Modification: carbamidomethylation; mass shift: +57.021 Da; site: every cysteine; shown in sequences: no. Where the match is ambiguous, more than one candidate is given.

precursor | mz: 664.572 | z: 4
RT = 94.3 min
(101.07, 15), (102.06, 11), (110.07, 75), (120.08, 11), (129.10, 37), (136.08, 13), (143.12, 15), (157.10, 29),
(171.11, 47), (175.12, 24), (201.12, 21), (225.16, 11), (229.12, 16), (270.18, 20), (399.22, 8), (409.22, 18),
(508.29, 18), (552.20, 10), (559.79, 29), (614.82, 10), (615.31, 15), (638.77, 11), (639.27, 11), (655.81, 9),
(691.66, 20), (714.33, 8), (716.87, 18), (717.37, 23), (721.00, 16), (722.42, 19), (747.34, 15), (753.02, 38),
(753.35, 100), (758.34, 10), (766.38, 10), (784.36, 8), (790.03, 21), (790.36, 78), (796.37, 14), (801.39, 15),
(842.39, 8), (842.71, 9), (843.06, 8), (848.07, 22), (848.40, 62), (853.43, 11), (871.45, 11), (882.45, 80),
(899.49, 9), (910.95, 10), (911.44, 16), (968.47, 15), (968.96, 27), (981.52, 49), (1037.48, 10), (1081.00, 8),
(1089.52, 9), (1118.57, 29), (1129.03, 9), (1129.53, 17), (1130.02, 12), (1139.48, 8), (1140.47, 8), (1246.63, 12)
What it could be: no confident match

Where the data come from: Species in the dataset: Mus musculus and Rattus norvegicus. Multi-epitope affinity purifications with many antibodies against synaptic proteins, using solubilized mouse brain membranes, were analysed by label-free MS to map trans-synaptic protein networks; IgG and target-knockout APs serve as negative controls. Knockdown of the tetraspanin T178B in cultured neurons tested its role in the Neurexin-T178-PTPR core module. Digestion: trypsin. Fragmentation type: HCD.